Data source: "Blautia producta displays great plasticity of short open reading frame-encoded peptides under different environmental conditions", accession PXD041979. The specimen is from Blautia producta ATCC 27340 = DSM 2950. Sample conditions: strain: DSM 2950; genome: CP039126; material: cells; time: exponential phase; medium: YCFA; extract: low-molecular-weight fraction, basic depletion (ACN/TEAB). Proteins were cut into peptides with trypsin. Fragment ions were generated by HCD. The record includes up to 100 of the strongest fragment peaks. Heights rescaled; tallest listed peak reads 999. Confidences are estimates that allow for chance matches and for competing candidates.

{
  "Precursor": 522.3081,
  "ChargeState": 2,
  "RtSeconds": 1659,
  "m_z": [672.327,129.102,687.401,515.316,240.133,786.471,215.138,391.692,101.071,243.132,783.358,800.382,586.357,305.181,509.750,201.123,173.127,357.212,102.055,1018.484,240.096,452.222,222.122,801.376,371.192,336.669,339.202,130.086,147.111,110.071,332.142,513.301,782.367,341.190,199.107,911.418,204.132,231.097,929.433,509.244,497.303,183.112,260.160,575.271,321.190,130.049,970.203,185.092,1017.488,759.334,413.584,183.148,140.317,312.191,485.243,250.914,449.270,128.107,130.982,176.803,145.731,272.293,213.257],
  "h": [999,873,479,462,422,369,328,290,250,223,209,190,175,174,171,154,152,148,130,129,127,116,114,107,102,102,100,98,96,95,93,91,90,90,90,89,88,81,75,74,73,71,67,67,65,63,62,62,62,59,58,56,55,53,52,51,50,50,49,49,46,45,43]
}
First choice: EKVTAPLTGK
Estimated confidence: 99%
Lower-ranked matches: -
Molecular formula: C46H82N12O15
Theoretical neutral mass: 1042.6023 Da
Backbone bonds with an ion: 7 of 9
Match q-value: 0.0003
From protein: Disulfide reductase (GXM18_18295, A0ABX6JEQ8)
Organism: Blautia producta
Precursor neutral mass: 1042.602 Da
Identified fragments:
147.11: y1 +K
204.13: y2 +G
305.18: y3 +T
515.32: y5 +PL
586.36: y6 +A
687.40: y7 +T
786.47: y8 +V
357.21: b3 +EKV
129.10: y1-H2O
130.09: y1-NH3
497.30: y5-H2O
449.27: y9-NH3^2
240.13: b2-H2O
339.20: b3-H2O
102.06: a1
513.30: parent-H2O^2
312.19: internal-PLT